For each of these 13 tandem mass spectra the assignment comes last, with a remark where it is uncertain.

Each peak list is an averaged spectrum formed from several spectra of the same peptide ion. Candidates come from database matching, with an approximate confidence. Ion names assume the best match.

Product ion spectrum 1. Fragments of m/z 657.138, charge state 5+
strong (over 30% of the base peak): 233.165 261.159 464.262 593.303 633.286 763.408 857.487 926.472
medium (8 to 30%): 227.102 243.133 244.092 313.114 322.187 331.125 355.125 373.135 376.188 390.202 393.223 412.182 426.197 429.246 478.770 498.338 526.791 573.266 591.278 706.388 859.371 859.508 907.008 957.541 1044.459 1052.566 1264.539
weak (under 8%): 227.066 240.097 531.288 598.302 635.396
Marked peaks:
233.17	a2
261.16	b2
313.11	internal DQS-H2O
331.13	internal DQS
376.19	b3
429.25	y7²⁺
573.27	b5-H2O
591.28	b5
598.30	internal PMQQL
857.49	y7
907.01	y16²⁺
Proposed peptide: FIDQSISANTNYDPSRFPSGKVPMQQLLK
Reliability: 60%

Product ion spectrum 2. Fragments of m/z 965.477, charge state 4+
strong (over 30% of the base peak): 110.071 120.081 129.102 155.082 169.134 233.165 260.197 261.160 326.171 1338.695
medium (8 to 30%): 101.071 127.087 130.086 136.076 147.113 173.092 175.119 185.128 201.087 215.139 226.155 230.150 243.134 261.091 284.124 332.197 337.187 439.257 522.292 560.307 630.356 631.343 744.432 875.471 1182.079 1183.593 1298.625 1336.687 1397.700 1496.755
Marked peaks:
101.07	Imm-Q
110.07	Imm-H
120.08	Imm-F
127.09	internal GP-CO
129.10	y1-H2O
130.09	y1-NH3
147.11	y1
155.08	internal GP
173.09	internal TA
185.13	internal LA
201.09	internal AE
215.14	internal IT
233.17	a2
243.13	internal EI
260.20	y2
261.16	b2
326.17	internal PVE
332.20	b3
439.26	internal PVEI
522.29	internal PVPVE
560.31	y5
631.34	y6
744.43	y7
875.47	y8
1182.08	b22²⁺
1183.59	y11
1298.63	y12
1397.70	y13
1496.76	b14
Proposed peptide: FLAETDQGPVPVEITAVEDDHVVVDGNHMLAGQN[+0.9840]LK
Reliability: 90%
Modified residues: deamidation on N34 | Formula: C168H264N44O58S | Order not fixed by the main ion series: F1-L2, E4-I14, T15-V22, G26-H28, G32-N34

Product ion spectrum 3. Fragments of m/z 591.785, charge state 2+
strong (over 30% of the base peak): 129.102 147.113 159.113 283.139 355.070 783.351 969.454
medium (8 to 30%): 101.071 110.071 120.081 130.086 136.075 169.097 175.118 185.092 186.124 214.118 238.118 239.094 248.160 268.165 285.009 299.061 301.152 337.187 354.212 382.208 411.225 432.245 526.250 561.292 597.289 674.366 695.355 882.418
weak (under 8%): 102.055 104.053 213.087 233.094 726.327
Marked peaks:
102.06	Imm-E
129.10	y1-H2O
130.09	y1-NH3
136.08	Imm-Y
147.11	y1
186.12	a3
214.12	b3
248.16	y2
283.14	b4-H2O
301.15	b4
382.21	b5-H2O
411.23	y3
526.25	y4
597.29	y5
726.33	y6
783.35	y7
882.42	y8
969.45	y9
Proposed peptide: GGVSVGEADYTK
Reliability: 99%
Modified residues: none | Formula: C50H79N13O20 | Order not fixed by the main ion series: G1-V3

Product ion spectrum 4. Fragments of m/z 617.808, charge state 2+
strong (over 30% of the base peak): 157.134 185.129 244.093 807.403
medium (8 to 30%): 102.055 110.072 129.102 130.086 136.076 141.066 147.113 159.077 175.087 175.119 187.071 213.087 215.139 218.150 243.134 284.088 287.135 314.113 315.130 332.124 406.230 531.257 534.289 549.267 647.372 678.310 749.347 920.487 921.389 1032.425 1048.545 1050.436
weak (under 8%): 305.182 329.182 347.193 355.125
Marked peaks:
102.06	Imm-E
129.10	y1-H2O
130.09	y1-NH3
147.11	y1
159.08	a2
187.07	b2
218.15	y2
244.09	b3
287.14	a4
305.18	y3
315.13	b4
406.23	y4
534.29	y5
647.37	y6
807.40	y7
920.49	y8
1048.55	y10
Proposed peptide: GEGAIC[+57.0215]LQTSAK
Reliability: 99%
Modified residues: carbamidomethylation on C6 | Formula: C50H87N15O19S | Order not fixed by the main ion series: G1-E2

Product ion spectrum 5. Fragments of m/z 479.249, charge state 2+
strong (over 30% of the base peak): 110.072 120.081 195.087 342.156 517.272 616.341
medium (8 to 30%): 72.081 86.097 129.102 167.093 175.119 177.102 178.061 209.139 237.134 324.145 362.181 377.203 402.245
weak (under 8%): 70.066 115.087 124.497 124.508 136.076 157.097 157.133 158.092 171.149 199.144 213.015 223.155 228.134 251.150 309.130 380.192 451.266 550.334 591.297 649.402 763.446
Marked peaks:
72.08	Imm-V
110.07	Imm-H
120.08	Imm-F
158.09	y1-NH3
175.12	y1
177.10	a2
209.14	internal HV-CO
228.13	internal GAV
237.13	internal HV
324.15	b3-H2O
342.16	b3
377.20	y7²⁺
402.25	y4
517.27	y5
616.34	y6
Proposed peptide: GFHVDGAVR
Reliability: 99%
Modified residues: none | Formula: C42H64N14O12 | Order not fixed by the main ion series: G1-F2, G6-V8

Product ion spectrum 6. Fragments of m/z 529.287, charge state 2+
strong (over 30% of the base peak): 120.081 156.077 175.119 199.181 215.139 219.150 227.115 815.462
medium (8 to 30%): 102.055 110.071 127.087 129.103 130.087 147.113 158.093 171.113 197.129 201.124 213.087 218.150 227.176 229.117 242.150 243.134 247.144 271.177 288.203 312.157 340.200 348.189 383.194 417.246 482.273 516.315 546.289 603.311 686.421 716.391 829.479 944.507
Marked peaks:
102.06	Imm-E
110.07	Imm-H
120.08	Imm-F
156.08	y1
219.15	a2
227.12	y2
242.15	internal VAA
247.14	b2
340.20	y3
348.19	a3
482.27	y5
Proposed peptide: FVETVAALAH
Reliability: 99%
Modified residues: none | Formula: C49H76N12O14 | Order not fixed by the main ion series: F1-V2, E3-V5

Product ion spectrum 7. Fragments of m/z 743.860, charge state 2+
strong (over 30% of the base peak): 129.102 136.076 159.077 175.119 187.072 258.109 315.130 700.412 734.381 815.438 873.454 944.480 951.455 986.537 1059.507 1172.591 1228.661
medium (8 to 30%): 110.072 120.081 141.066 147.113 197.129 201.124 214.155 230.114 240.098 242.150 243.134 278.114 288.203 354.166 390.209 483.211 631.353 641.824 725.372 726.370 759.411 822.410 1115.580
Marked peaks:
159.08	a2
175.12	y1
187.07	b2
214.16	internal QL-CO
230.11	internal EQ-CO
240.10	internal EQ-H2O
242.15	internal QL
258.11	internal EQ
288.20	y2
315.13	b3
641.82	y11-H2O²⁺
700.41	y6
815.44	y7
944.48	y8
1059.51	y9
1172.59	y10
Proposed peptide: GEQLDEN[+0.9840]GQNLIR
Reliability: 99%
Modified residues: deamidation on N7 | Formula: C60H99N19O25 | Order not fixed by the main ion series: G1-E2, G8-L11

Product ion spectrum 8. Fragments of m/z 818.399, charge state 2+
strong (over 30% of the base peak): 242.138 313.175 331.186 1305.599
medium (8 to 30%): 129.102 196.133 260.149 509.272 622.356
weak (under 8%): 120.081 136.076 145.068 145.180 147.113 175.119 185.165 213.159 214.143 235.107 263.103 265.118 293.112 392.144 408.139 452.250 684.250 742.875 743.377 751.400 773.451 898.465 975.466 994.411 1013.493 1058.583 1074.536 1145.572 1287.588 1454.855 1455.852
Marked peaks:
120.08	Imm-F
175.12	y1
975.47	y9
1074.54	y10
1145.57	y11
Proposed peptide: GFSAQAVQALAAC[+57.0215]GER
Reliability: 90%
Modified residues: carbamidomethylation on C13 | Formula: C68H110N22O23S | Order not fixed by the main ion series: G1-Q5, Q8-E15

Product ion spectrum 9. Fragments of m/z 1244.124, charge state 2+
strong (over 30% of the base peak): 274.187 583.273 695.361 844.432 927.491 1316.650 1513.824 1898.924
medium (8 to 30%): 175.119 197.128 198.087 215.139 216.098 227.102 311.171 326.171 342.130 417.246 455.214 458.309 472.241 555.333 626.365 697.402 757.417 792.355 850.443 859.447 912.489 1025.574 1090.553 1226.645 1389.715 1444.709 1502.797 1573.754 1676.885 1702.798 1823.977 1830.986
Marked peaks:
175.12	y1
458.31	y4
757.42	y13²⁺
912.49	y15²⁺
1513.82	y13
1676.89	y14
Proposed peptide: GFDGSTVFYPLTHNLHQDGILR
Reliability: 60%

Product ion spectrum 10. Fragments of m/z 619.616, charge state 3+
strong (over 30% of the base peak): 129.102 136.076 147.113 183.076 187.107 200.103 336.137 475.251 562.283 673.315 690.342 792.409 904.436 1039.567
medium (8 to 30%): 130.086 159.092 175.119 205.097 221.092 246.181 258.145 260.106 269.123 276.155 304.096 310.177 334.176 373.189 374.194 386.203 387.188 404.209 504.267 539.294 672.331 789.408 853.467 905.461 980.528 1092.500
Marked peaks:
129.10	y1-H2O
130.09	y1-NH3
147.11	y1
200.10	internal AQ
205.10	b2
258.15	y2-H2O
276.16	y2
304.10	internal GMD
336.14	b3
386.20	y3-H2O
387.19	y3-NH3
404.21	y3
475.25	y4
562.28	y5
672.33	y6-H2O
673.32	y6-NH3
690.34	y6
789.41	y7
904.44	y8
1092.50	y10
Proposed peptide: FGMMLGQGMDVQSAQEK
Reliability: 99%
Modified residues: none | Formula: C77H125N21O26S3 | Order not fixed by the main ion series: F1-G2, M4-Q7, G8-M9

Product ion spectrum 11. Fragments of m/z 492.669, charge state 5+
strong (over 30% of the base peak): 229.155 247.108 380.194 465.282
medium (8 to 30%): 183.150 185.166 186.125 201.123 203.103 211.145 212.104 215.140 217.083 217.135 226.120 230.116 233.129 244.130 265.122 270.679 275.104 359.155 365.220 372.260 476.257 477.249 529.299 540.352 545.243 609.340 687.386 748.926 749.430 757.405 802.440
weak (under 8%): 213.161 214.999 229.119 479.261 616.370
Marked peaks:
265.12	a2
270.68	y5²⁺
275.10	b2-H2O
372.26	y3
540.35	y5
748.93	y13²⁺
749.43	y13²⁺ iso1
Proposed peptide: EYDTNVLKPFQEVLKDPAPKK
Reliability: 60%

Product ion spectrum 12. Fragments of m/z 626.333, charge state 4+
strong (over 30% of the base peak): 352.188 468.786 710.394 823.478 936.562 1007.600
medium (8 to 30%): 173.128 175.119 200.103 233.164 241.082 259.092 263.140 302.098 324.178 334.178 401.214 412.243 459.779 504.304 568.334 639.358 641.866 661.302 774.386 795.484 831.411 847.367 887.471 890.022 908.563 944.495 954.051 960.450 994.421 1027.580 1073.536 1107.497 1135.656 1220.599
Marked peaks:
200.10	internal AQ
259.09	y2-H2O
302.10	internal N[+0.9840]GE
412.24	b9²⁺
459.78	b10-H2O²⁺
468.79	b10²⁺
504.30	b11²⁺
568.33	b12²⁺
639.36	b7
641.87	b13²⁺
710.39	b8
795.48	a9
823.48	b9
831.41	y15-H2O²⁺
890.02	b17²⁺
908.56	a10
936.56	b10
954.05	b19²⁺
994.42	y9
1007.60	b11
1027.58	b20²⁺
1107.50	y10
1135.66	b12
1220.60	y11
Proposed peptide: GATGRPVALLAQFLLNRAGFN[+0.9840]GEE
Reliability: 99%
Modified residues: deamidation on N21 | Formula: C111H176N32O34 | Order not fixed by the main ion series: G1-V7, N16-R17, A18-G19, N21-E24

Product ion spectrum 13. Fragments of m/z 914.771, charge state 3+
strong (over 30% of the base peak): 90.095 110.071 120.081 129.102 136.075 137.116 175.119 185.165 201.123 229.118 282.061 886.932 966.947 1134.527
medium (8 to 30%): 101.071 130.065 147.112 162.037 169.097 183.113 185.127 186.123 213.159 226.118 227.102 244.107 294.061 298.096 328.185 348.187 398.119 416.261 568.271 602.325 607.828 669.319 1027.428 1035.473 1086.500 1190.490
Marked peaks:
110.07	Imm-H
120.08	Imm-F
175.12	y1
201.12	a2
229.12	b2
298.10	internal HC[+57.0215]
328.19	b3
416.26	y4
602.33	y6
607.83	y11²⁺
886.93	y17²⁺
966.95	y18²⁺
1035.47	y19²⁺
1134.53	y21²⁺
Proposed peptide: EVVFPTHC[+57.0215]PVCGSDVERVEGEAVAR
Reliability: 90%
Modified residues: carbamidomethylation on C8 | Formula: C116H184N34O39S2 | Order not fixed by the main ion series: E1-V2, P5-T6, P9-D14, V15-E19, G20-E21, A22-A24

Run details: The sample was obtained from Escherichia coli. Fragmentation technique: HCD.